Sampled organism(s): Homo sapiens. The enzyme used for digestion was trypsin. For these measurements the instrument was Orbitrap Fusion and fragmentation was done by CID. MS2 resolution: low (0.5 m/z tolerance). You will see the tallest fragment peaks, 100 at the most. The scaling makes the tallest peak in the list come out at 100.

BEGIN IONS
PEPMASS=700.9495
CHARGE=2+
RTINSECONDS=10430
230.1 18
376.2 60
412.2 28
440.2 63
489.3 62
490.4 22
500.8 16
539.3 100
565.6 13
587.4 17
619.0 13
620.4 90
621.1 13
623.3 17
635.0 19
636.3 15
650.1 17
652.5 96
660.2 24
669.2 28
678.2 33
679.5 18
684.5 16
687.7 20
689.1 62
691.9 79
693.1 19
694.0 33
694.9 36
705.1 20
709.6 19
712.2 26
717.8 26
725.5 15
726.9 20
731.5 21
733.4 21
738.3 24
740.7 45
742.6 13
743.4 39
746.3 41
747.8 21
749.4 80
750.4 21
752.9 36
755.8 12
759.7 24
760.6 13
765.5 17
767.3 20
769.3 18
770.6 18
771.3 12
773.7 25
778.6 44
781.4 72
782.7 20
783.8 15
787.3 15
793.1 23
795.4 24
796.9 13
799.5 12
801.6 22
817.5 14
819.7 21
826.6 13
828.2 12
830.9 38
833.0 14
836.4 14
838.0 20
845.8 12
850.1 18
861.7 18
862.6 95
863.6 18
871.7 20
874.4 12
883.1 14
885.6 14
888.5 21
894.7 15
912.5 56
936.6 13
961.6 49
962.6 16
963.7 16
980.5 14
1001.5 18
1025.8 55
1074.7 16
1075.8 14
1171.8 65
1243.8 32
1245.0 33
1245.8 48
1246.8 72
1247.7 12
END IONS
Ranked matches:
1) (tmt)-PLVLEMLK(tmt)	99%
PTMs: a TMT 6/10/11-plex tag on the N-terminus and a TMT 6/10/11-plex tag on K8
Formula: C60[13C]8H119N11[15N]2O15S
Theoretical neutral mass: 1399.8878 Da
Matched intensity: 36%
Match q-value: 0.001
Protein match: Probable N-acetyltransferase 14 (NAT14, Q8WUY8)
Position in protein: 17-24
Organism: Homo sapiens
Order taken from the database: none
Interpreted peaks: 376.2 y1 +K(tmt), 489.3 y2 +L, 620.4 y3 +M, 749.4 y4 +E, 862.6 y5 +L, 961.6 y6 +V, 1074.7 y7 +L, 440.2 b2 +(tmt)-PL, 539.3 b3 +V, 652.5 b4 +L, 781.4 b5 +E, 912.5 b6 +M, 731.5 y4-H2O, 412.2 a2, 691.9 p-H2O++, 490.4 y2 isotope, 750.4 y4 isotope, 863.6 y5 isotope, 962.6 y6 isotope